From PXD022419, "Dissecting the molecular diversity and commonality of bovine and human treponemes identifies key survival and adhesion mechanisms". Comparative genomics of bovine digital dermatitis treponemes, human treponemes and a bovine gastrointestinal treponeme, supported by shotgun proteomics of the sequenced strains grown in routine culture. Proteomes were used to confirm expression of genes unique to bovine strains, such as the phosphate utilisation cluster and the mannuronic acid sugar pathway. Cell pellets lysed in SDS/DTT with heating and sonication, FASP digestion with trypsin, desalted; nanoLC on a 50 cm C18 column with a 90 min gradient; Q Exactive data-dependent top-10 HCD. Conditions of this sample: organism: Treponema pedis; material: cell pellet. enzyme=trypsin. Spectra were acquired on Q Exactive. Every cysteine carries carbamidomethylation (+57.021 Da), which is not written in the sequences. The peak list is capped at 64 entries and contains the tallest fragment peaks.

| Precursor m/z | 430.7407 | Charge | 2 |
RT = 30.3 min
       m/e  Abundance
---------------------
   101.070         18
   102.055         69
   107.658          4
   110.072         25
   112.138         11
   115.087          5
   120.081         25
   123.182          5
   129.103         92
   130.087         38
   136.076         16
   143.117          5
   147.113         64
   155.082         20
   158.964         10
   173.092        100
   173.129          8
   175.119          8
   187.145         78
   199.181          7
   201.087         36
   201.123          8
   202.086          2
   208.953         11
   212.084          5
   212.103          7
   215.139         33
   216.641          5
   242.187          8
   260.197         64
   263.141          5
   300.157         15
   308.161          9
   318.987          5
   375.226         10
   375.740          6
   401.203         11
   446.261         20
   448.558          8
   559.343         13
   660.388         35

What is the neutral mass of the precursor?
859.467 Da. Working: subtract the proton mass 1.00728 from the m/z, then multiply by 2.

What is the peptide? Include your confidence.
{"AETLADLK": "near certain"}

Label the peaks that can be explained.
102.055 is immonium E; 129.103 is y1-H2O; 130.087 is y1-NH3; 147.113 is y1; 173.092 is a2; 187.145 is internal TL-CO; 201.087 is b2; 215.139 is internal TL; 242.187 is y2-H2O; 260.197 is y2; 300.157 is internal LAD; 375.226 is y3; 401.203 is internal TLAD; 446.261 is y4; 559.343 is y5; 660.388 is y6